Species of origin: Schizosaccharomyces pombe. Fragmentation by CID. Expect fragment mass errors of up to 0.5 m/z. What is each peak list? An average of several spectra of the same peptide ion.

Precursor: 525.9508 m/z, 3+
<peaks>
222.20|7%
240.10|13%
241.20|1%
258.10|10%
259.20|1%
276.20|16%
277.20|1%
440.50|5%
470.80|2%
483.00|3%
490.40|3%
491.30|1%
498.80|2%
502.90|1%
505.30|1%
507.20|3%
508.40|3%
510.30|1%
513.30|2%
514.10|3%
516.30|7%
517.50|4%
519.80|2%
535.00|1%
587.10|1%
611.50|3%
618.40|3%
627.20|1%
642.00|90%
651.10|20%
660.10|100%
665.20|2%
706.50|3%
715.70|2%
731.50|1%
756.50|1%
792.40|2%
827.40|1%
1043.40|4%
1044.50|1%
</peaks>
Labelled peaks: 276.20 (y2 +EK), 490.40 (y4 +VD), 827.40 (y7 +AEH), 611.50 (y11^2), 660.10 (y12^2 +P), 440.50 (y12^3), 483.00 (y13^3 +K), 258.10 (b2 +EK), 240.10 (b2-H2O), 618.40 (b6-H2O), 642.00 (b12-H2O^2), 706.50 (b13-H2O^2), 651.10 (b12^2 or y12-H2O^2)
Peptide call: EKPPAILAEHVDEK - near certain
Modifications: none; Chemical formula: C70H114N18O23; Monoisotopic mass: 1574.8304 Da; Protein: Probable CAAX prenyl protease 1 (SPAC3H1.05, Q10071); Stretches of unproven order: P4-L7, A8-H10, V11-D12, E13-K14